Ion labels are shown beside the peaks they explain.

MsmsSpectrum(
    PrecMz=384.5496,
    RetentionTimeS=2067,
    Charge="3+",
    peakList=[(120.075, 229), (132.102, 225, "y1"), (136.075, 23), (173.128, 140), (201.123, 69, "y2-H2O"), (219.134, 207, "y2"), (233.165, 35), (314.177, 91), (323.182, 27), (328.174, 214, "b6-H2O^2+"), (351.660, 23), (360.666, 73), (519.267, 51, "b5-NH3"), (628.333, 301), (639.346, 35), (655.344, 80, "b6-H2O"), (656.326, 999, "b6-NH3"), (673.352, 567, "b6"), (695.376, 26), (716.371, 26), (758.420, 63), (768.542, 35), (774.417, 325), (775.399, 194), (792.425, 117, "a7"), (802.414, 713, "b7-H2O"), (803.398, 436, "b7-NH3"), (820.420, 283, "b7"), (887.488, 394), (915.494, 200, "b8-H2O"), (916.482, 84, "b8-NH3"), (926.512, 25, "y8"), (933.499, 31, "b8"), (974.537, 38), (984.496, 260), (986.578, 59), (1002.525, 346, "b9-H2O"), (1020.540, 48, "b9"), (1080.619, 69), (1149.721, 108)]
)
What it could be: {"QPRPGHFISI": 0.99}
Mods: none
Formula: C53H82N16O13
Calculated mass: 1150.6247 Da
Precursor mass error: +1.9 ppm
Matched intensity: 65%
Bonds covered: 5 of 9
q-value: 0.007
Precursor neutral mass: 1150.627 Da
Stretches of unproven order: Q1-P2, R3-H6

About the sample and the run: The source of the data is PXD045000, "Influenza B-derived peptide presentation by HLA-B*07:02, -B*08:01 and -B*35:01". Origin (species): Homo sapiens. Experimental condition: strain: C1R.B*07:02; material: B-lymphoblastoid cells; genotype: transfected with HLA-B*07:02; treatment: uninfected; extract: HLA class I peptides immunopurified with W6/32 antibody; fraction: pool 9. Protease: none. MS used: Q Exactive.